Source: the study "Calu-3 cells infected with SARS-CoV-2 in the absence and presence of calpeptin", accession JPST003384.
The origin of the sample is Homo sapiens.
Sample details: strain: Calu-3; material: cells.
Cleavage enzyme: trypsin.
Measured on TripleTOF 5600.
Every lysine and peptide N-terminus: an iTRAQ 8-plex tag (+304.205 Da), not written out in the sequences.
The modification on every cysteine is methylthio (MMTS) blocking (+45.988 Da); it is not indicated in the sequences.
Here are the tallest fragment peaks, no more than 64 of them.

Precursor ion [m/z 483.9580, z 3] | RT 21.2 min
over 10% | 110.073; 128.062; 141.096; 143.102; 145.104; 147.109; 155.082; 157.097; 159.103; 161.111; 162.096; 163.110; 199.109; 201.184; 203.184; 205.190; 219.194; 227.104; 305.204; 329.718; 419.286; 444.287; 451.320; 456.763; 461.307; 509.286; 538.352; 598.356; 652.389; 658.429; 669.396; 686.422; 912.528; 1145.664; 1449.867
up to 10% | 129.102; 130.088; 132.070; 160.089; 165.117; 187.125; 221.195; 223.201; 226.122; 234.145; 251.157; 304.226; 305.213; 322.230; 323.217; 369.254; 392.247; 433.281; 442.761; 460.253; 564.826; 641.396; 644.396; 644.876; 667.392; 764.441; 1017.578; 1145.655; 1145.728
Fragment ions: y1 +K 451.320; y2 +S 538.352; y3 +E 667.392; y4 +P 764.441; b1 +R 461.307; b4 +PGA 686.422; b5++ +P 392.247; b6 +E 912.528; b6++ 456.763; b3-NH3 598.356; b4-NH3 669.396; a4 658.429; precursor 1449.867; tag ion 305.213
Proposed sequence: RPGAPESK
Estimated confidence: 0.90
Modifications: only the fixed ones
Calculated monoisotopic mass: 1448.8561 Da
Matched intensity: 29%
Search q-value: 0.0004
Protein: HLA class II histocompatibility antigen gamma chain (CD74, P04233)
Protein's organism: Homo sapiens
Neutral mass: 1448.852 Da